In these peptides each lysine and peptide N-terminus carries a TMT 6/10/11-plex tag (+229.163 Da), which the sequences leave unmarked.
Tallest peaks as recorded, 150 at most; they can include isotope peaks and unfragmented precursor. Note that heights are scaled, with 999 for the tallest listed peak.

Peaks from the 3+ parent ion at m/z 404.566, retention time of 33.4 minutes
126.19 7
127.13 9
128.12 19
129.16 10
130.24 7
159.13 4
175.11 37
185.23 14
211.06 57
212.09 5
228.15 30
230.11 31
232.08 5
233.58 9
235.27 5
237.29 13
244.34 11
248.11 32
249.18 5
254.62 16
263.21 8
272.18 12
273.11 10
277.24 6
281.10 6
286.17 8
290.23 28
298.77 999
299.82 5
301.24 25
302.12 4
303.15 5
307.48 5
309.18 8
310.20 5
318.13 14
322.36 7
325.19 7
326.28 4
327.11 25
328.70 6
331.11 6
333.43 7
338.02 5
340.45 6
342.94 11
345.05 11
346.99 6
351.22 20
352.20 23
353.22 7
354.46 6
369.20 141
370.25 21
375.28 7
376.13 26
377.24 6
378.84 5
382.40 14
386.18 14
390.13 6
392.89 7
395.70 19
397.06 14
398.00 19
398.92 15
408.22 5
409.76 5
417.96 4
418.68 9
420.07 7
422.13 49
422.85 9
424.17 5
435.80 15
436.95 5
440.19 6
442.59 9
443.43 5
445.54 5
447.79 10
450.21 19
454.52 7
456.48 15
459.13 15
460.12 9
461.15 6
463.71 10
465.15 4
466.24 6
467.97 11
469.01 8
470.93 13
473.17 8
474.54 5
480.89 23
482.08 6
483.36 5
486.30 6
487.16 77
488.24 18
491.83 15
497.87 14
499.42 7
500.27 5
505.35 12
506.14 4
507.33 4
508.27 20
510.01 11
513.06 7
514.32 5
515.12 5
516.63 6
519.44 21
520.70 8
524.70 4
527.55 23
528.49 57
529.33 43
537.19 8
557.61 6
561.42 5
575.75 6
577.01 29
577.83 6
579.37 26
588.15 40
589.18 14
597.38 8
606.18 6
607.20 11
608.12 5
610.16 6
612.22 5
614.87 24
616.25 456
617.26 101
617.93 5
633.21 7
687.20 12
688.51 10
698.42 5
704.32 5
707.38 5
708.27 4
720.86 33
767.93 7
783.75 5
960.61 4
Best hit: AWEARPPR
Conf.: 99%
Modified residues: only the fixed ones; Calculated monoisotopic mass: 1210.6774 Da; Explained intensity: 58%; Bond coverage: 5 of 7; Protein's organism: Homo sapiens; Observed mass: 1210.676 Da; Residues the ladder does not order: A4-R5
Interpreted peaks:
ion	m/z
y1	175.11
y5(2+)	298.77
b1	301.24
y3-H2O	351.22
y3-NH3	352.20
y3-NH3+i	353.22
y3	369.20
y3+i	370.25
b5(2+)	422.13
b2	487.16
b2+i	488.24
b7(2+)	519.44
y5-NH3	579.37
b3	616.25
b3+i	617.26

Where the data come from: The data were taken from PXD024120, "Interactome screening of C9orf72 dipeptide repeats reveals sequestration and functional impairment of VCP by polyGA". The biological material was derived from Homo sapiens. Biotin labelling of BioID2-DPR expressing HEK293T cells, streptavidin bead pull-down, on-bead trypsin digestion, C18 desalting, TMT labelling; 50 cm EASY-spray column, Orbitrap Fusion Lumos, MultiNotch MS3. Experimental condition: strain: HEK293T; material: cells; extract: streptavidin pull-down of biotinylated proteins; mixed conditions: BioID2 alone, BioID2-polyGP, -polyGA, -polyPA, -polyGR, -polyPR, pools. Digestion enzyme: trypsin. For these measurements the instrument was Orbitrap Fusion Lumos and fragmentation was done by CID. Fragments were measured at unit resolution, so match them within 0.5 m/z.